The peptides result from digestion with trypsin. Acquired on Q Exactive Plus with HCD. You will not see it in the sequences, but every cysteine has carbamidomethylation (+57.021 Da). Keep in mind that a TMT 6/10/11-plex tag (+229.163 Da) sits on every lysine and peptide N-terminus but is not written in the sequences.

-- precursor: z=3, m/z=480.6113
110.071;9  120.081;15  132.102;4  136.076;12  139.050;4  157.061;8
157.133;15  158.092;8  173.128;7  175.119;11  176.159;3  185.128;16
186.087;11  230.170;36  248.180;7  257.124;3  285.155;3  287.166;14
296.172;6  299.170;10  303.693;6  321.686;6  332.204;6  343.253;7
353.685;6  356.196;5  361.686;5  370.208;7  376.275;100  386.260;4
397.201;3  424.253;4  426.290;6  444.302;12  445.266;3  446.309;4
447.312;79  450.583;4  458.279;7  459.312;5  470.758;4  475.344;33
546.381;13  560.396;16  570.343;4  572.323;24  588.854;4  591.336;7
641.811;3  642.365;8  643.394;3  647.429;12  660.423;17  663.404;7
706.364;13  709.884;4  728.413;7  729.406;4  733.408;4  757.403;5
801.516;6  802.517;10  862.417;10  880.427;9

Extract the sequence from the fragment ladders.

The precursor's neutral mass is 1438.812 Da, given m/z 480.6113 and charge 3+.

Reading the y ions from the C-terminus, with water plus a proton (19.018) as the start:
y1 376.275: +357.257 = K(+229.16)
y2 447.312: +71.037 = A
y3 560.396: +113.084 = L/I
y4 647.429: +87.033 = S
Last y -> MH+ (whole peptide): 792.39 = a stretch of undetermined residues

Series: b; read from: N-terminus; start: a proton (1.007):
b1 343.253: +342.246 = L/I with the terminal +229.16
b2 444.302: +101.049 = T
b3 591.336: +147.034 = M(+15.99)
b4 706.364: +115.028 = D
b6 880.427: +174.063 = maybe S + S
Final b -> MH+ less water: 541.38 = a stretch of undetermined residues

Given the precursor mass, the b ion at 706.364 and the y ion at 647.429 break bonds that are 87.03 apart: S

Peptide matched to the spectrum: LTM(ox)DSSLAK, computed mass 1438.811 Da. The steps do not tell L from I, so the letters chosen there are not shown by the ladders.

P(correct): 99%
Assignments: {"y1": 376.275, "y2": 447.312, "y3": 560.396, "y4": 647.429, "b1": 343.253, "b2": 444.302, "b3": 591.336, "b4": 706.364, "b6": 880.427, "b2-H2O": 426.290, "b4-CH4SO": 642.365, "b6-H2O": 862.417, "intact tag": 230.170}